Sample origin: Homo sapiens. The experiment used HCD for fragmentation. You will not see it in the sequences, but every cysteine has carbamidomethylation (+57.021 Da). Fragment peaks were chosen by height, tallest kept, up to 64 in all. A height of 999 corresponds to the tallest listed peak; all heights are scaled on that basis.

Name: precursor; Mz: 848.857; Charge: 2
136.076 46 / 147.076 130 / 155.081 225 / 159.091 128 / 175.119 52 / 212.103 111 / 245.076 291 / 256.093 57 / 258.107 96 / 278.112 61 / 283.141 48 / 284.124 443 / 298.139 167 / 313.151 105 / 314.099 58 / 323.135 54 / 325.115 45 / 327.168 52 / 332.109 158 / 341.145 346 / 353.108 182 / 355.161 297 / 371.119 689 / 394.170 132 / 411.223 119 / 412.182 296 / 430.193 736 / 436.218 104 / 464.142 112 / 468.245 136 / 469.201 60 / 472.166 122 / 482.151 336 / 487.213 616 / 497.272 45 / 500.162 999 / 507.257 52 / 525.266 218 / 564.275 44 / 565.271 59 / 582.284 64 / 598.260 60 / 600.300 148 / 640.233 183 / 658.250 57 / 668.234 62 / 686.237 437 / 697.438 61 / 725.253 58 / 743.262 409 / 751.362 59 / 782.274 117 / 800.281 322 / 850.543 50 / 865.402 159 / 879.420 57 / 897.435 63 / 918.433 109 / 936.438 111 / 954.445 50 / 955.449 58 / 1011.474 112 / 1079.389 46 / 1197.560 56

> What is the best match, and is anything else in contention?
1) [-17.0265]-QGSDEWGGPAELGPGEAG - confident

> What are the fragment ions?
mz,ion
147.076,y(2)
155.081,internal-GP
159.091,immonium W
212.103,internal-GGP
245.076,internal-DE
256.093,b(3)
258.107,y(3)-18
283.141,internal-GGPA
284.124,internal-PGE
298.139,internal-PAE
314.099,internal-SDE-18
332.109,internal-SDE
341.145,internal-GPGE
353.108,b(4)-18
355.161,internal-GPAE
371.119,b(4)
411.223,internal-PAEL
412.182,y(5)-18
430.193,y(5)
468.245,internal-PAELG
469.201,y(6)-18
472.166,a(5)
482.151,b(5)-18
487.213,y(6)
500.162,b(5)
582.284,y(7)-18
600.300,y(7)
658.250,a(6)
668.234,b(6)-18
686.237,b(6)
725.253,b(7)-18
743.262,b(7)
782.274,b(8)-18
800.281,b(8)
879.420,y(10)-18
897.435,y(10)
936.438,y(11)-18
954.445,y(11)
955.449,y(11) isotope
1011.474,y(12)
1197.560,y(13)

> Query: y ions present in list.
y2, y5, y6, y7, y10, y11, y12 and y13.

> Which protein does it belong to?
Protein Smaug homolog 2 (SAMD4B, Q5PRF9), residues 170 to 187.